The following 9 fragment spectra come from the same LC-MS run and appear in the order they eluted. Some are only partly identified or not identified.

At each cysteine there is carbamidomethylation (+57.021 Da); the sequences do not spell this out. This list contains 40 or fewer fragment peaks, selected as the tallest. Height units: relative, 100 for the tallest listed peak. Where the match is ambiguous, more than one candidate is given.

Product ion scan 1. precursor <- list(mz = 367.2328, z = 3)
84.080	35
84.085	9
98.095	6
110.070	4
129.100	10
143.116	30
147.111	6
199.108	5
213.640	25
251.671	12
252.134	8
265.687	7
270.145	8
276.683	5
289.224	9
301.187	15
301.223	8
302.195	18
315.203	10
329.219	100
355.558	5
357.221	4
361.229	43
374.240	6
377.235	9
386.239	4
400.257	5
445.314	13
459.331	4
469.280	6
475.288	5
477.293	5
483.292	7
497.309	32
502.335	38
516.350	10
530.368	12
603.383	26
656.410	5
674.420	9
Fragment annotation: y1 +K at 147.111; y4 +NLK at 502.335; y4²⁺ at 251.671; y5 +T at 603.383; y5²⁺ at 302.195; b5 at 497.309; b9²⁺ at 477.293; precursor-H2O³⁺ at 361.229; immonium K-NH3 at 84.080
Best candidate: AKPVTTNLKK
Reliability: probable, 85%
Alternatives: anything else, unlikely, 15%
Taxon: Mus musculus
Stretches of unproven order: A1-T5, N7-K9

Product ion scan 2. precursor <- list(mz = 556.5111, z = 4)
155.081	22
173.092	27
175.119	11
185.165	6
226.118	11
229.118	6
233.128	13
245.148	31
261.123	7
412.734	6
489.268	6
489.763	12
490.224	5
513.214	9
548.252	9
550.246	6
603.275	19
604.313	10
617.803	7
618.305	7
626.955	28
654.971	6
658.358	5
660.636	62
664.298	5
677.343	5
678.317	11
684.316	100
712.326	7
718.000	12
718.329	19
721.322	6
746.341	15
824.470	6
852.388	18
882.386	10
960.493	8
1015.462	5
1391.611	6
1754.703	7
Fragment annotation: y1 +R at 175.119; y4²⁺ +ASR at 245.148; y5 +D at 604.313; y10²⁺ at 617.803; y12²⁺ +PC at 746.341; y14³⁺ +CR at 603.275; y15³⁺ +A at 626.955; y16³⁺ +T at 660.636; y17³⁺ +A at 684.316; y18³⁺ +T at 718.000; b2 +AT at 173.092; y8-NH3 at 960.493; b2-H2O at 155.081; b3-H2O at 226.118; ID internal at 229.118; PY-CO internal at 233.128; PY internal at 261.123; y10²⁺+i at 618.305; y18³⁺+i at 718.329
Best candidate: ATATACRPCPCPYIDASRR
Reliability: confident, 99%
Taxon: Mus musculus
Stretches of unproven order: C6-R7, P8-C9, P10-I14, A16-R18

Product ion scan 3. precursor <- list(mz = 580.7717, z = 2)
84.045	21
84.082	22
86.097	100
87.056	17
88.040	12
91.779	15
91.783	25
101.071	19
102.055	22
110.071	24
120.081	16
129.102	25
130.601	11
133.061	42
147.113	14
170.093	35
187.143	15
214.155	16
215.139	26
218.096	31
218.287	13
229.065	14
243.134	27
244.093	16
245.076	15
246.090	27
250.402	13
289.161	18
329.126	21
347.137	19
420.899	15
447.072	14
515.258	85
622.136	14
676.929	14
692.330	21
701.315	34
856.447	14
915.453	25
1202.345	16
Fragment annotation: y2 +NR at 289.161; y4 +PE at 515.258; y6 +AD at 701.315; y8 +TL at 915.453; b2 +NM at 246.090; b3 +T at 347.137; b2-NH3 at 229.065; b3-H2O at 329.126; a1 at 87.056; a2 at 218.096; TL-CO internal at 187.143; TL internal at 215.139; EN internal at 244.093; immonium E-H2O at 84.045; immonium L/I at 86.097; immonium D at 88.040; immonium E at 102.055
Best candidate: NMTLADPENR
Reliability: confident, 99%
Taxon: Mus musculus
Stretches of unproven order: N1-M2, A5-D6, P7-E8, N9-R10

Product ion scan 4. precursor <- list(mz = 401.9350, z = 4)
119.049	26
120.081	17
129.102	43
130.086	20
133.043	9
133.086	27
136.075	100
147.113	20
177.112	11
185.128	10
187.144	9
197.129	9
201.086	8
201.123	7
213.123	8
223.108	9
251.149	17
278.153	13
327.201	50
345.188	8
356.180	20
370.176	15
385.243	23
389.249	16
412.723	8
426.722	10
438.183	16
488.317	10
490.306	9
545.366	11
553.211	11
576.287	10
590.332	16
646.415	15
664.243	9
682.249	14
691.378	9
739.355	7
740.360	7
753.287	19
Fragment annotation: y1 +K at 147.113; y2 +M at 278.153; y3 +C at 438.183; y4 +D at 553.211; y5 +E at 682.249; y6 +A at 753.287; b6 at 739.355; b6²⁺ at 370.176; b7²⁺ +L at 426.722; y1-H2O at 129.102; y1-NH3 at 130.086; y5-H2O at 664.243; a2 at 223.108; immonium C(cam) at 133.043; immonium Y at 136.075
Best candidate: YSTHLHLAEDCMK
Reliability: confident, 99%
Taxon: Mus musculus
Stretches of unproven order: Y1-H6

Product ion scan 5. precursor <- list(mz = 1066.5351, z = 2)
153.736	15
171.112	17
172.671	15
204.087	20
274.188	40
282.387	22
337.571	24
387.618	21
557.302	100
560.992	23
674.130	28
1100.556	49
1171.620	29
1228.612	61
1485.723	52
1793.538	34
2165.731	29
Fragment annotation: y2 +VR at 274.188; y5 +PGE at 557.302; y12 at 1100.556; y13 +A at 1171.620; y14 +G at 1228.612; y17 +GEA at 1485.723; b2 +AV at 171.112
Best candidate: AVVFETGEAGAASGAGSLPGEVR
Reliability: probable, 90%
Taxon: Mus musculus
Stretches of unproven order: A1-V2, V3-T6, G7-A9, A12-L18, P19-E21, V22-R23

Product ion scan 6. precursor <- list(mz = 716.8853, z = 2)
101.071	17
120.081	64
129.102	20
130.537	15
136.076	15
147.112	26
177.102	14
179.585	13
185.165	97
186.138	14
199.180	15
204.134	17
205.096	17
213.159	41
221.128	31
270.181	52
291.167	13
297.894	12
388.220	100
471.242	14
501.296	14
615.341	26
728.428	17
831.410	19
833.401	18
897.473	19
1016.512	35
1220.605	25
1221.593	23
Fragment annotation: y1 +K at 147.112; y2 +G at 204.134; y3 +S at 291.167; y4 +P at 388.220; y5 +L at 501.296; y6 +N at 615.341; y7 +L at 728.428; y9 +CQ at 1016.512; y11 +GF at 1220.605; b2 +VL at 213.159; b3 +G at 270.181; y1-H2O at 129.102; a2 at 185.165; GF-CO internal at 177.102; GF internal at 205.096; immonium Q at 101.071; immonium F at 120.081
Best candidate: VLGFCQLNLPSGK
Reliability: confident, 99%
Taxon: Mus musculus
Stretches of unproven order: V1-L2, C5-Q6

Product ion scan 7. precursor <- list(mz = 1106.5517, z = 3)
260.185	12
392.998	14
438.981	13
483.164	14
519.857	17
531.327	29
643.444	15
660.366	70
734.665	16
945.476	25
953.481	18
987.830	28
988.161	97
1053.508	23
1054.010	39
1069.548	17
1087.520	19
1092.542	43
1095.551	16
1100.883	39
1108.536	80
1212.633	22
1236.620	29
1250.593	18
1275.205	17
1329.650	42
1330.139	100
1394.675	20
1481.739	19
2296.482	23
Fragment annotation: y5 at 531.327; y6 +E at 660.366; y17²⁺ at 953.481; y19²⁺ +AE at 1053.508; y26³⁺ at 987.830; b10 at 1212.633; b21²⁺ at 1236.620; b23²⁺ +AD at 1329.650; precursor-NH3³⁺ at 1100.883; y19²⁺+i at 1054.010
Best candidate: LQDETNLRLEAENNLAAYRQEADEATLAR
Reliability: possible, 60%
Alternatives: anything else, possible, 40%

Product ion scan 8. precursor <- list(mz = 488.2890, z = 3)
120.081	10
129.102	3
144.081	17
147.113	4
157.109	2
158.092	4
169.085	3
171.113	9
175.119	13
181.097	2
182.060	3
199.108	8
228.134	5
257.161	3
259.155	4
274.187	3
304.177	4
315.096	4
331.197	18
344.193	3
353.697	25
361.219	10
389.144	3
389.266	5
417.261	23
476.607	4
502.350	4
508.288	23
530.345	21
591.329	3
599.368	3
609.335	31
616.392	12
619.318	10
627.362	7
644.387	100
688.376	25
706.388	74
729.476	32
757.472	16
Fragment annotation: y1 +R at 175.119; y2 +V at 274.187; y3 +S at 361.219; y4 +F at 508.288; y5 +T at 609.335; y6 +P at 706.388; y6²⁺ at 353.697; b2 +RF at 304.177; b3 +I at 417.261; b4 +L at 530.345; b5 +N at 644.387; b6 +L at 757.472; y1-H2O at 157.109; y1-NH3 at 158.092; y2-NH3 at 257.161; y3-NH3 at 344.193; y5-H2O at 591.329; y6-H2O at 688.376; b2-NH3²⁺ at 144.081; b5-NH3 at 627.362; a3 at 389.266; a4 at 502.350; a5 at 616.392; a6 at 729.476; PT-CO internal at 171.113; PT-H2O internal at 181.097; PT internal at 199.108; LN internal at 228.134; immonium F at 120.081
Best candidate: RFILNLPTFSVR
Reliability: confident, 99%
Taxon: Mus musculus
Stretches of unproven order: R1-F2

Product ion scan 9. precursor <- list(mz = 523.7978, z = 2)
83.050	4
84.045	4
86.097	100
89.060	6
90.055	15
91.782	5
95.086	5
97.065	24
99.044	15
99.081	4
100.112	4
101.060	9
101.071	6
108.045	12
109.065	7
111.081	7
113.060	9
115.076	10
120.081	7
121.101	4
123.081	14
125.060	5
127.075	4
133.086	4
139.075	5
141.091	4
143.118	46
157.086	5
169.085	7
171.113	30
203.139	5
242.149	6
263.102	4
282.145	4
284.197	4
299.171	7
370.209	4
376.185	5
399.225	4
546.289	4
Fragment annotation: y1 +A at 90.055; y2 +L at 203.139; b2 +GL at 171.113; b3 +L at 284.197; b4 +D at 399.225; b5 +F at 546.289; y3-H2O at 242.149; y4-H2O at 370.209; a2 at 143.118; DF internal at 263.102; LQG internal at 299.171; LDF internal at 376.185; immonium Q-NH3 at 84.045; immonium L/I at 86.097; immonium Q at 101.071; immonium F at 120.081
Best candidate: GLLDFLQGLA
Reliability: confident, 99%
Taxon: Mus musculus
Stretches of unproven order: G1-L2, L6-G8

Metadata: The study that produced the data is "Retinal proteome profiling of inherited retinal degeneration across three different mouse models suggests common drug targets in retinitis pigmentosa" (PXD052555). Material from Mus musculus was analysed. The sample: material: retina; genotype: Pde6b rd10 homozygous; health: retinitis pigmentosa model; time: postnatal day 38; setting: dark rearing to postnatal day 28, then cyclic light rearing for 9 days; sex: male. Peptides were generated by digestion with trypsin. Spectra were recorded on Q Exactive using HCD fragmentation.